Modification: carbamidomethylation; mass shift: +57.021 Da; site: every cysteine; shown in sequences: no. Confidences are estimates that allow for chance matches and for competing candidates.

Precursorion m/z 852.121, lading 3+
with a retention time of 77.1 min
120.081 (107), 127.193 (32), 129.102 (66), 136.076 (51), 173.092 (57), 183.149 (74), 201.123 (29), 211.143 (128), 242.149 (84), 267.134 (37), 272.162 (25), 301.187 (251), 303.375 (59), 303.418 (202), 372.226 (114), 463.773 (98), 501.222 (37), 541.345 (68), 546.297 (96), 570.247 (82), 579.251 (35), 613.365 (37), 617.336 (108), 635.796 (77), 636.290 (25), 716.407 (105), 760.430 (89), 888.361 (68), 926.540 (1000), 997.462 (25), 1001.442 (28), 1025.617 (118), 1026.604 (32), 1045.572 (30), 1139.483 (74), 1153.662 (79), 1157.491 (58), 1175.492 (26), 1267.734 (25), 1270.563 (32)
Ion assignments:
546.297 y_5
617.336 y_6
716.407 y_7
926.540 y_9
463.773 y_9++
1025.617 y_10
1153.662 y_11
173.092 b_2
272.162 b_3
888.361 b_8
1001.442 b_9
1175.492 b_11
1157.491 b_11-H2O
1270.563 b_12-H2O
183.149 internal-PL-CO
201.123 internal-LS
211.143 internal-PL
242.149 internal-LQ
Best hit: TAVEDQDELSSLLQVPLVAGTVNR - 0.90
PTMs: none
Theoretical neutral mass: 2553.3286 Da
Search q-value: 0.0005
Observed mass: 2553.341 Da
Order not shown by the fragments: T1-A2, E4-E8, P16-L17, G20-R24

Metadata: Digested with trypsin. Fragmented by HCD.